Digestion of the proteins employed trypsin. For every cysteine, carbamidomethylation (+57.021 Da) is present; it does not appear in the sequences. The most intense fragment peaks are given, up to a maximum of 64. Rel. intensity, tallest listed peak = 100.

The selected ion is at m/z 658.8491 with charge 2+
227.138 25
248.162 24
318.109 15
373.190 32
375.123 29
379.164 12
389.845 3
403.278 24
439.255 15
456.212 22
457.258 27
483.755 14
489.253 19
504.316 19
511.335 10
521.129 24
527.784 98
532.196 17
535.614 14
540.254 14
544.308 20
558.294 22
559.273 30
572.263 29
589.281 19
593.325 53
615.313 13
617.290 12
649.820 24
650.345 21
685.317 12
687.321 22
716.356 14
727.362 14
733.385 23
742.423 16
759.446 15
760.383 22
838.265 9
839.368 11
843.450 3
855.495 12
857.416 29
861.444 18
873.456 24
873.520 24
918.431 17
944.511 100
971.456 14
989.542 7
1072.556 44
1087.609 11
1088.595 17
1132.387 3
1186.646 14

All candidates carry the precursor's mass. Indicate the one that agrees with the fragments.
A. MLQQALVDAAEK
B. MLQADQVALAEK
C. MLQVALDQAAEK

The answer is MLQADQVALAEK, option B.

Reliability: 98%
Ions assigned:
  873.456 y_8
  944.511 y_9
  1072.556 y_10
  593.325 y_11^2
  373.190 b_3
  687.321 b_6
  857.416 b_8
  527.784 y_10-H2O^2
  650.345 parent-NH3^2